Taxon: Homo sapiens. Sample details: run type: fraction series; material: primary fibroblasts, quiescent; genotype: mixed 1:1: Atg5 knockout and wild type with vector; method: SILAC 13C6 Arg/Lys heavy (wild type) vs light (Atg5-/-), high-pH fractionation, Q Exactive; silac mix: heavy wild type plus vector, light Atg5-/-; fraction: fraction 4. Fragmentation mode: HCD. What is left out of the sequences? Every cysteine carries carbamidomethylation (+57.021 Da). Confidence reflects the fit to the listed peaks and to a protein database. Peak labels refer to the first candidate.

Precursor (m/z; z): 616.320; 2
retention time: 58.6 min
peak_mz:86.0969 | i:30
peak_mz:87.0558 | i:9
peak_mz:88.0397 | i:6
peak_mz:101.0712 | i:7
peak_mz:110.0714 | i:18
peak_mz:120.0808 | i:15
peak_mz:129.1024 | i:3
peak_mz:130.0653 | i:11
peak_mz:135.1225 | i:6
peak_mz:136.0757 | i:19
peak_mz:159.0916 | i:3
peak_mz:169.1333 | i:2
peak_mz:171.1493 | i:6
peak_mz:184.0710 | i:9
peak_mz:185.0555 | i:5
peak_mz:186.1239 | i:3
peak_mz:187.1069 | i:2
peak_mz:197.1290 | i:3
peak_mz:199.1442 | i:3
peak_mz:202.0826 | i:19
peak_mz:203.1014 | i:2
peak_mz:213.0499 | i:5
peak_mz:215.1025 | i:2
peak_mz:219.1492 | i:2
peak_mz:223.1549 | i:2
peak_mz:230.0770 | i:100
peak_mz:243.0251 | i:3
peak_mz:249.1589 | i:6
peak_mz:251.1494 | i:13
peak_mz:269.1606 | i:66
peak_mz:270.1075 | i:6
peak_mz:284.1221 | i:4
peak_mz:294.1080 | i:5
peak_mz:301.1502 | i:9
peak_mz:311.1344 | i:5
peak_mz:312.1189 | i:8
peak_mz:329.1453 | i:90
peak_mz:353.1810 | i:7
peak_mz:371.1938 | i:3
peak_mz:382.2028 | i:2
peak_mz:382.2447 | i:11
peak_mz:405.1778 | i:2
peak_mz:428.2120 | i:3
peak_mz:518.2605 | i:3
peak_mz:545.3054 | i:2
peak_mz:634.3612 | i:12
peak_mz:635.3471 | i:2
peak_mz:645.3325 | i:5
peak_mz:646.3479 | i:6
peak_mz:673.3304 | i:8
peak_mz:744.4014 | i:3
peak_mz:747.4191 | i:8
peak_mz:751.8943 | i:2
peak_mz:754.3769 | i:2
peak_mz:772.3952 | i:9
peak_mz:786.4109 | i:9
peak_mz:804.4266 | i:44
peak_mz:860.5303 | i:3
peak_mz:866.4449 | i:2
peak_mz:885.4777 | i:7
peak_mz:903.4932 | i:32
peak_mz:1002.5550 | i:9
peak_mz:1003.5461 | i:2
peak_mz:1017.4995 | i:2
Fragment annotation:
- imm L/I, 86.0969
- a1+, 87.0558
- imm D, 88.0397
- imm H, 110.0714
- imm Y, 136.0757
- int. VV-CO, 171.1493
- int. DV-CO, 187.1069
- int. VV, 199.1442
- a2+, 202.0826
- int. TT, 203.1014
- b2-NH3+, 213.0499
- int. DV, 215.1025
- b2+, 230.0770
- y2-H2O+, 251.1494
- y2+, 269.1606
- a3+, 301.1502
- b3-H2O+, 311.1344
- b3-NH3+, 312.1189
- b3+, 329.1453
- int. DVVG, 371.1938
- y3+, 382.2447
- b4+, 428.2120
- y4+, 545.3054
- y5+, 646.3479
- y7-H2O+, 786.4109
- y7+, 804.4266
- y8-H2O+, 885.4777
- y8+, 903.4932
- y9+, 1002.5550
Top candidate: NDVVGTTYLHL
Estimated probability: 99%
Elemental formula: C55H86N14O18 | Matched intensity: 76% | Source protein: Myoferlin (MYOF, Q9NZM1) | Protein's organism: Homo sapiens | Neutral mass: 1230.625 Da | Order taken from the database: N1-D2, G5-T6, H10-L11